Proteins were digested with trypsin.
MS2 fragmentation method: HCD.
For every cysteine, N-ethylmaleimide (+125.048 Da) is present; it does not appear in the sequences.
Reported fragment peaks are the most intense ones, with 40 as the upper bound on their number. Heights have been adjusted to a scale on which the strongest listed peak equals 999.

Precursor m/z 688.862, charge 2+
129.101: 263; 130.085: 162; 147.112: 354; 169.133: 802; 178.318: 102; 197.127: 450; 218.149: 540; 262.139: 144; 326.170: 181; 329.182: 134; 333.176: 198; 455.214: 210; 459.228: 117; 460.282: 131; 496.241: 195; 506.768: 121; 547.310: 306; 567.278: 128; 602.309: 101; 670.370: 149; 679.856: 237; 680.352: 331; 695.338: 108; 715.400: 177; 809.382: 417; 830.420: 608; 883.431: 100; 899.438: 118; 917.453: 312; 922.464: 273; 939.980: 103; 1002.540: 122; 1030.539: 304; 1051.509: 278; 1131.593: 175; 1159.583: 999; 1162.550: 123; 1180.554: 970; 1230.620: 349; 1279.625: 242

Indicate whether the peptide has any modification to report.
No modification to report.

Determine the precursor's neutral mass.
Mass (neutral) 1375.709 Da, computed as (m/z − 1.00728) × 2.

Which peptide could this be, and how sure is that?
RMNSLIDSLEAK
Match confidence: 99%

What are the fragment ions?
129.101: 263 y1-H2O; 130.085: 162 y1-NH3; 147.112: 354 y1; 169.133: 802 unknown; 178.318: 102 unknown; 197.127: 450 unknown; 218.149: 540 y2; 262.139: 144 unknown; 326.170: 181 unknown; 329.182: 134 y3-H2O; 333.176: 198 unknown; 455.214: 210 unknown; 459.228: 117 b8^2; 460.282: 131 y4; 496.241: 195 unknown; 506.768: 121 b9-H2O^2; 547.310: 306 y5; 567.278: 128 unknown; 602.309: 101 b5; 670.370: 149 unknown; 679.856: 237 precursor-H2O^2; 680.352: 331 precursor-NH3^2; 695.338: 108 unknown; 715.400: 177 b6; 809.382: 417 unknown; 830.420: 608 b7; 883.431: 100 unknown; 899.438: 118 b8-H2O; 917.453: 312 b8; 922.464: 273 unknown; 939.980: 103 unknown; 1002.540: 122 a9; 1030.539: 304 b9; 1051.509: 278 unknown; 1131.593: 175 a10; 1159.583: 999 b10; 1162.550: 123 unknown; 1180.554: 970 unknown; 1230.620: 349 b11; 1279.625: 242 unknown

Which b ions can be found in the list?
b5, b6, b7, b8, b9, b10 and b11.

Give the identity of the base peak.
m/z 1159.583 is b10: the first 10 residues (RMNSLIDSLE), charge 1+.